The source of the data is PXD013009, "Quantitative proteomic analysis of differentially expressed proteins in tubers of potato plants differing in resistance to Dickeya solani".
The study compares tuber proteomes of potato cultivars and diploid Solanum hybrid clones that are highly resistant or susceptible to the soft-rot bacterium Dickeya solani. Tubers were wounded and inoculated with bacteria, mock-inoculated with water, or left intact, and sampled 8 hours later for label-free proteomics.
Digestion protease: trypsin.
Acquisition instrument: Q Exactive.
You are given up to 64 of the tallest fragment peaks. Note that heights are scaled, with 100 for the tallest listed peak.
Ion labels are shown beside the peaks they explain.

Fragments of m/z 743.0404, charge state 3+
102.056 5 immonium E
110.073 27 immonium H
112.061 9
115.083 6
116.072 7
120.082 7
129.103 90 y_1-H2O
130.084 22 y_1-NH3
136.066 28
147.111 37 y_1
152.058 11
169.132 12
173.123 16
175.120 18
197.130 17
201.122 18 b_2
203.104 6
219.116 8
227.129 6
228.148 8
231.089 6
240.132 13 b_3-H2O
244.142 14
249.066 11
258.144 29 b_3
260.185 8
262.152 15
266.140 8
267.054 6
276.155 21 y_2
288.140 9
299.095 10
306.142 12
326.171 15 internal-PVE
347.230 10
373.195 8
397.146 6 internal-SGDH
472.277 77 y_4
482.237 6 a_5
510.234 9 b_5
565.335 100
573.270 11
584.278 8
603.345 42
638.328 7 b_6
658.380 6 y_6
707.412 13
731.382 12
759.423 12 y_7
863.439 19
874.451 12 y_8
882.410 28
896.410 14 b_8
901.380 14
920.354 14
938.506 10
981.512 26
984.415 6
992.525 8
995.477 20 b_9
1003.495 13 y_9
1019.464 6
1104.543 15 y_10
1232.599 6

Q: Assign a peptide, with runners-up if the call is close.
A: ISGDHKEEVKTEDTSVPVEK [0.99]

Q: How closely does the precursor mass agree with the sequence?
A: We calculate m/z 743.0411, so the error is -1.0 ppm.